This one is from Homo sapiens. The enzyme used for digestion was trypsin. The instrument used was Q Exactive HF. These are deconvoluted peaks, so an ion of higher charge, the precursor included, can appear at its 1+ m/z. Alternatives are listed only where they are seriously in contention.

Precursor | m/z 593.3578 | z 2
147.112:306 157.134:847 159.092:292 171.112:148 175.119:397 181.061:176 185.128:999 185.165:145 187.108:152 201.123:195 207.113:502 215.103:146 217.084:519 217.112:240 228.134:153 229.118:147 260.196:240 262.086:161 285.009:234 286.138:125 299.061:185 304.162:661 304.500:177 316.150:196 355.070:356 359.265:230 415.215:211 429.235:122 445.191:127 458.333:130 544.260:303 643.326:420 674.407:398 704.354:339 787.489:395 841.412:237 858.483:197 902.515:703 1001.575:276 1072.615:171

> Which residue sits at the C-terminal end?
Lysine (K).

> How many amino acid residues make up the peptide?
Length: 11 residues.

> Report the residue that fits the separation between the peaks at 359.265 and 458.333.
The gap equals 99.068 and corresponds to valine (V), which has a residue mass of 99.068.

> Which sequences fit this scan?
LAVDLSEVVIK
Conf.: 0.99

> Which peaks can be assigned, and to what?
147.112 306 y1
157.134 847 a2
159.092 292 none
171.112 148 none
175.119 397 none
181.061 176 none
185.128 999 b2
185.165 145 none
187.108 152 none
201.123 195 none
207.113 502 none
215.103 146 none
217.084 519 none
217.112 240 none
228.134 153 none
229.118 147 none
260.196 240 y2
262.086 161 none
285.009 234 none
286.138 125 AVD internal
299.061 185 none
304.162 661 none
304.500 177 none
316.150 196 DLS internal
355.070 356 none
359.265 230 y3
415.215 211 VDLS internal
429.235 122 LSEV internal
445.191 127 DLSE internal
458.333 130 y4
544.260 303 none
643.326 420 none
674.407 398 y6
704.354 339 none
787.489 395 y7
841.412 237 none
858.483 197 none
902.515 703 y8
1001.575 276 y9
1072.615 171 y10

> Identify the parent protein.
Transformation/transcription domain-associated protein (TRRAP, Q9Y4A5), residues 2005 to 2015.

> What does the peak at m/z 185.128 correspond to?
mz=185.128; ion=b2; description=the first 2 residues (LA), charge 1+

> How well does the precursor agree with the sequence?
The calculated m/z comes out at 593.3581, for an error of -0.5 ppm.

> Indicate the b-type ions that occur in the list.
b2.